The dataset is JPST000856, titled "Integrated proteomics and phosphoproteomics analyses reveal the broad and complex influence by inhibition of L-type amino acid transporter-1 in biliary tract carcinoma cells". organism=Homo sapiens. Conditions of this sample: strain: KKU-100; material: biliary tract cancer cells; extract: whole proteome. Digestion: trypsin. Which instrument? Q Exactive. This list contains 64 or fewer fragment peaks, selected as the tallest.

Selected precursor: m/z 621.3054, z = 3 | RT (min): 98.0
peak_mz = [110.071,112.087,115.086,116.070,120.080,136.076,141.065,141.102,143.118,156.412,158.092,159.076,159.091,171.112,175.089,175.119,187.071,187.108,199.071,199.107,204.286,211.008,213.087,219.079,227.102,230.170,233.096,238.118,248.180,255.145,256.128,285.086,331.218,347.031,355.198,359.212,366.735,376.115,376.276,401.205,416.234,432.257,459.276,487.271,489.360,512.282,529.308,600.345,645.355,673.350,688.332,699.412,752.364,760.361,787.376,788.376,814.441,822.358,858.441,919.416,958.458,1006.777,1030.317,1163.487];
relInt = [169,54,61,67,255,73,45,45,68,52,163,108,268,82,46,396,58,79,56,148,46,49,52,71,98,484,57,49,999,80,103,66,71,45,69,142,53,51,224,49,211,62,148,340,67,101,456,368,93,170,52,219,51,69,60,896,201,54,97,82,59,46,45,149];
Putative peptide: [TMT6plex]-EGAWDMEDVAPTGVR (confidence 99%)
Mods: a TMT 6/10/11-plex tag on the N-terminus | Formula: C77[13C]4H125N20[15N]O27S | Monoisotopic mass: 1860.8879 Da | Explained intensity: 63% | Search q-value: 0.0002 | Measured neutral mass: 1860.894 Da
Explained peaks: 112.087 is immonium R-NH3 | 141.065 is internal TG-H2O | 143.118 is internal VA-CO | 158.092 is y1-NH3 | 159.076 is internal TG | 159.091 is immonium W | 171.112 is internal VA | 175.119 is y1 | 199.107 is internal PT | 230.170 is cleaved tag | 238.118 is internal PTG-H2O | 256.128 is internal PTG | 331.218 is a1 | 355.198 is internal PTGV | 359.212 is b1 | 376.115 is internal DME | 416.234 is b2 | 432.257 is y4 | 459.276 is a3 | 487.271 is b3 | 512.282 is y5-NH3 | 529.308 is y5 | 600.345 is y6 | 645.355 is a4 | 673.350 is b4 | 699.412 is y7 | 788.376 is b5 | 814.441 is y8 | 919.416 is b6 | 1163.487 is b8